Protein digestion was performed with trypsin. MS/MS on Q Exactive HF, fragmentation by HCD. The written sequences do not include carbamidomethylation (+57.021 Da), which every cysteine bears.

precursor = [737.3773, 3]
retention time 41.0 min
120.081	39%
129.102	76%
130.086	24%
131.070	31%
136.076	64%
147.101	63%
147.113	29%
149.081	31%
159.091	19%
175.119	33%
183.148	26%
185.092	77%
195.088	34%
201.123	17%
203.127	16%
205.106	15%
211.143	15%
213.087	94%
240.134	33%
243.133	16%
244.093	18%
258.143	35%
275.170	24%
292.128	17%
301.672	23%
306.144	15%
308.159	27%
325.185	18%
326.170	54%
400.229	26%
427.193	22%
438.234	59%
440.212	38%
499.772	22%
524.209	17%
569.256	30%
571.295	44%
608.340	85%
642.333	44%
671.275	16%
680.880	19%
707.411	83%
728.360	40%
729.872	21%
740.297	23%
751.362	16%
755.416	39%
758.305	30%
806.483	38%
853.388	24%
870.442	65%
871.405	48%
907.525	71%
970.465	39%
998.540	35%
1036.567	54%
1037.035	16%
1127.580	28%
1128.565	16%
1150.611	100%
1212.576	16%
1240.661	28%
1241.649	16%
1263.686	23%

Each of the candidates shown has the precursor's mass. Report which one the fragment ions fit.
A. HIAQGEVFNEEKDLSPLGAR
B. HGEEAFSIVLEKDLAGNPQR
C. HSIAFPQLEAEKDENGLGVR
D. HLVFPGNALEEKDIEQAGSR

B
Matched b and y ion counts: 2 for A, 19 for B, 2 for C and 2 for D.

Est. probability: 0.99
Peak annotations: immonium F = 120.081 | y1 = 175.119 | b2 = 195.088 | int. AFS = 306.144 | y3 = 400.229 | b8-H2O++ = 427.193 | y9++ = 499.772 | b5 = 524.209 | y5 = 571.295 | y6 = 642.333 | b6 = 671.275 | b13++ = 728.360 | b7-H2O = 740.297 | y7 = 755.416 | b7 = 758.305 | b8-H2O = 853.388 | y8 = 870.442 | b8 = 871.405 | b9 = 970.465 | y9 = 998.540 | y19++ = 1037.035 | y10 = 1127.580 | b11 = 1212.576 | y11 = 1240.661